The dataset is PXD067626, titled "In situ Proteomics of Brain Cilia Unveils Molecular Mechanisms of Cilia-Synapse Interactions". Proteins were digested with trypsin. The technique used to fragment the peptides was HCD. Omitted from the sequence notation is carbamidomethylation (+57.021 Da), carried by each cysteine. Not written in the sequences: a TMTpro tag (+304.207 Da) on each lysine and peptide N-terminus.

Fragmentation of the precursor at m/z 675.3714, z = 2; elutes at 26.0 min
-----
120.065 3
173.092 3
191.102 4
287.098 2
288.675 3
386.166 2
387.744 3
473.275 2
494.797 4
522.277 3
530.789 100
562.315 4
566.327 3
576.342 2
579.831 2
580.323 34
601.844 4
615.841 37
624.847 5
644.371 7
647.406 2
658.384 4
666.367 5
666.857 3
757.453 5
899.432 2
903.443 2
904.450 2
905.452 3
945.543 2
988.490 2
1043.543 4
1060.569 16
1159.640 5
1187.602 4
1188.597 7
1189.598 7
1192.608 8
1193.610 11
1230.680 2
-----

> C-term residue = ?
Threonine [T].

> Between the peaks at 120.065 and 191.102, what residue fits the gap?
Subtraction gives 71.037, which matches the residue mass of alanine (A) (71.037).

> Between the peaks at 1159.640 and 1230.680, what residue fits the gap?
The observed gap, 71.040, agrees with the residue mass of alanine (A), 71.037.

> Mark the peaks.
y1 (120.07), y2 (191.10), b2 (576.34), b6 (945.54), b6^2 (473.28), b7 (1060.57), b7^2 (530.79), b8 (1159.64), b8^2 (580.32), b9 (1230.68), b9^2 (615.84), y2-H2O (173.09), b3-NH3 (658.38), b4-NH3 (757.45), b7-NH3 (1043.54), b7-NH3^2 (522.28), precursor-H2O^2 (666.37), precursor-NH3^2 (666.86), int GND (287.10), int VGND (386.17)

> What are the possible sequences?
RDVVGNDVAT - 0.99